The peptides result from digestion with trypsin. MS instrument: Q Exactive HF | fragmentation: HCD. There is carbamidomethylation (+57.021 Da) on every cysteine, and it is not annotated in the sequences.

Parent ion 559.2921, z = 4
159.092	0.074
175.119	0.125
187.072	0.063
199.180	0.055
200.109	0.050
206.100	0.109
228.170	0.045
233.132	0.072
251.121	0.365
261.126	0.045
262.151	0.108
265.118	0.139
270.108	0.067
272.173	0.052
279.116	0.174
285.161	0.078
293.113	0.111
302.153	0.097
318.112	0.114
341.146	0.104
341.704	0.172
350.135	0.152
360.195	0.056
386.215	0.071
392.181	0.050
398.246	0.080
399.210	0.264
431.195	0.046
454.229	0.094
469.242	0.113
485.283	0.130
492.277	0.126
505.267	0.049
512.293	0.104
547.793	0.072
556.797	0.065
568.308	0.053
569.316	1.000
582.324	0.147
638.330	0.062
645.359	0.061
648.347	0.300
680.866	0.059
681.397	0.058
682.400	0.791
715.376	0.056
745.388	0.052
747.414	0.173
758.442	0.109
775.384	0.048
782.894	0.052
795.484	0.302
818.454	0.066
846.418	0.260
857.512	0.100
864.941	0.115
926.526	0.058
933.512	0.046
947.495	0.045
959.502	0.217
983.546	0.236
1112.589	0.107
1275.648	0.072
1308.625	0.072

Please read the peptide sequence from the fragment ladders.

The precursor, m/z 559.2921 with charge state 4+, has neutral mass 2233.139 Da.

y series from the C-terminal end, starting value H2O + H+ (19.018):
y1 175.119: +156.101 = R
y2 262.151: +87.032 = S
y3 399.210: +137.059 = H
y4 512.293: +113.083 = L/I
y5 569.316: +57.023 = G
y6 682.400: +113.084 = L/I
y7 795.484: +113.084 = L/I
y8 926.526: +131.042 = M
y9 983.546: +57.020 = G
y10 1112.589: +129.043 = E
y11 1275.648: +163.059 = Y
Beyond the last y ion, up to the whole peptide (MH+): 958.50 = residues not identified by this step

b ladder, starting at 1.007 for a proton, read from the N-terminus:
b2 279.116: +278.109 = tentatively D + Y, or F + M, order unknown
b(n) 775.384: +496.268 = residues not identified by this step
b(n) 846.418: +71.034 = A
b(n) 959.502: +113.084 = L/I
b(n) 1308.625: +349.123 = tentatively W + Y, order unknown

So far the sequence reads (278.109 Da)(496.268 Da)ALYEGMLLGLHSR, with masses in place of the unread parts. Any L could be I.

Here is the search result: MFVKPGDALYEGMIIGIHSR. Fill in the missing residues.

The gap of 278.109 is MF, calculated 278.109.
The gap of 496.268 is VKPGD, calculated 496.265.
The peptide's calculated mass is 2233.139 Da.

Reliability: very high
Assignments:
175.12,y1
262.15,y2
399.21,y3
200.11,y3++
512.29,y4
569.32,y5
285.16,y5++
682.40,y6
341.70,y6++
795.48,y7
398.25,y7++
926.53,y8
983.55,y9
492.28,y9++
1112.59,y10
556.80,y10++
1275.65,y11
638.33,y11++
864.94,y16++
279.12,b2
775.38,b7
846.42,b8
959.50,b9
1308.63,b12
547.79,y10-H2O++
251.12,a2
745.39,precursor+++
187.07,int(DA)
228.17,int(VK)
265.12,int(YE-CO)
270.11,int(PGD)
293.11,int(YE)
302.15,int(GMI)
318.11,int(EGM)
341.15,int(PGDA)
350.14,int(YEG)
431.20,int(EGMI)
454.23,int(PGDAL)